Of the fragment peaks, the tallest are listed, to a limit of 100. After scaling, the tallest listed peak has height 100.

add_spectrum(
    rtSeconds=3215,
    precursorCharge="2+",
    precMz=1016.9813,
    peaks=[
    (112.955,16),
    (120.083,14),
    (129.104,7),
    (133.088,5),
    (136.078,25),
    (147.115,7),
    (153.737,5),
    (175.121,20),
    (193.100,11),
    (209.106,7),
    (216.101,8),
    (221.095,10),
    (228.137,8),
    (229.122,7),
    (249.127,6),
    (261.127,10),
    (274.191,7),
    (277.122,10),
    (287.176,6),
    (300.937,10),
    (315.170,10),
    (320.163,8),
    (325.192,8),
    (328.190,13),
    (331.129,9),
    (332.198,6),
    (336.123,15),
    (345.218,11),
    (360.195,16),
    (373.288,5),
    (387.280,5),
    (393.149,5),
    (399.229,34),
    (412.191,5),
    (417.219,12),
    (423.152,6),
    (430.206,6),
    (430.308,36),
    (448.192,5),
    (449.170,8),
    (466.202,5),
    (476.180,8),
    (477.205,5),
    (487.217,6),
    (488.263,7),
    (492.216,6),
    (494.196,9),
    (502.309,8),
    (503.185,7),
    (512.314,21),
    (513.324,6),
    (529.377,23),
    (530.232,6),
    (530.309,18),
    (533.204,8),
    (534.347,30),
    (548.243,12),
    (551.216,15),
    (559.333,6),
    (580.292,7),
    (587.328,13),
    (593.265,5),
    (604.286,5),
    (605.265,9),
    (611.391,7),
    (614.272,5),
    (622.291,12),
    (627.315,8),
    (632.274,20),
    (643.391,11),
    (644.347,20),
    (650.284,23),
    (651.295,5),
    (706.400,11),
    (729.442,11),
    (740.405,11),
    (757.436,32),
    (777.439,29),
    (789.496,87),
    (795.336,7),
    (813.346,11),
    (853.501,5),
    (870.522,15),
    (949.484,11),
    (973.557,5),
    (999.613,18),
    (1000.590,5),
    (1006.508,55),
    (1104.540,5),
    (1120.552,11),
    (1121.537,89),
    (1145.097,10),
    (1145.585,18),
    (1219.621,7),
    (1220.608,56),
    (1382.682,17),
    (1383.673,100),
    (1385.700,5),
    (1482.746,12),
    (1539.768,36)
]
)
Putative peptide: GYDSAGVYVN[Deamidated]GGDAGDFLVR, probability 99%
Mods: deamidation on N10; Elemental formula: C89H129N23O32; Intensity explained: 48%; Cleavages seen: 16 of 19; Precursor neutral mass: 2031.948 Da
Peaks accounted for: 120.083 = imm F; 136.078 = imm Y; 175.121 = y(1); 193.100 = a(2); 216.101 = int(SAG); 221.095 = b(2); 228.137 = int(AGV); 274.191 = y(2); 315.170 = int(SAGV); 320.163 = int(GVY); 331.129 = int(DSAG); 336.123 = b(3); 387.280 = y(3); 423.152 = b(4); 466.202 = a(5); 476.180 = b(5)-H2O; 494.196 = b(5); 533.204 = b(6)-H2O; 534.347 = y(4); 551.216 = b(6); 622.291 = a(7); 632.274 = b(7)-H2O; 650.284 = b(7); 706.400 = y(6); 777.439 = y(7); 795.336 = b(8)-H2O; 813.346 = b(8); 949.484 = y(9); 1006.508 = y(10); 1121.537 = y(11); 1220.608 = y(12); 1383.673 = y(13); 1482.746 = y(14); 1539.768 = y(15)

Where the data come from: Conditions of this sample: material: bacterial cells; medium: meat simulation medium; time: exponential growth phase. Cleaved with trypsin. The mass spectrometer used was Q Exactive HF-X, with HCD as the fragmentation method.